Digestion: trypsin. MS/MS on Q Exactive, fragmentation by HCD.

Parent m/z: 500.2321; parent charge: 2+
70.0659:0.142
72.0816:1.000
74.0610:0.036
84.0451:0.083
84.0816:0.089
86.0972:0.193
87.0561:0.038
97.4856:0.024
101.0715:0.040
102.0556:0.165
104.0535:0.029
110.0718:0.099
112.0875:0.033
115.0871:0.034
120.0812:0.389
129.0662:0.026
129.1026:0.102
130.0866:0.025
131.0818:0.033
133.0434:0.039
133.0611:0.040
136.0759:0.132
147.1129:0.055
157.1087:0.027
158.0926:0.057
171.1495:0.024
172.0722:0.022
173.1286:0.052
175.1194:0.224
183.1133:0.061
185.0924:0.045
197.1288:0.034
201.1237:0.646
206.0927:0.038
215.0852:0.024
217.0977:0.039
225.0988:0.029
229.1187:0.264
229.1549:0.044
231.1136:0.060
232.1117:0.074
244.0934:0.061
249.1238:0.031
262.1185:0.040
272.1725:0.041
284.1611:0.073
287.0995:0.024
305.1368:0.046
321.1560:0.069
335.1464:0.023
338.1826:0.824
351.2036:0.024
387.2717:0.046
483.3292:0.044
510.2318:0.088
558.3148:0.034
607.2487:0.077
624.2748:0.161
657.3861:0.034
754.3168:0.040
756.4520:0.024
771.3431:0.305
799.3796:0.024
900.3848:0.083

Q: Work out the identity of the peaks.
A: immonium V at 72.0816, y2 at 338.1826, a2 at 201.1237, immonium F at 120.0812, y6 at 771.3431, b2 at 229.1187, y1 at 175.1194, immonium E at 102.0556, y5 at 624.2748, immonium Y at 136.0759, y4 at 510.2318, immonium E-H2O at 84.0451, y7 at 900.3848, y5-NH3 at 607.2487, y2-NH3 at 321.1560, y1-NH3 at 158.0926, internal-FN at 262.1185, y6-NH3 at 754.3168, immonium N at 87.0561, immonium R-NH3 at 112.0875, y1-H2O at 157.1087, internal-NGD at 287.0995, internal-NG at 172.0722

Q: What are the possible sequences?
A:
#1 VEFNGDYR | confident

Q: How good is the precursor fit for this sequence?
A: m/z calculated: 500.2302. Resulting error: +3.9 ppm.

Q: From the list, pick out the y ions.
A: y1, y2, y4, y5, y6 and y7.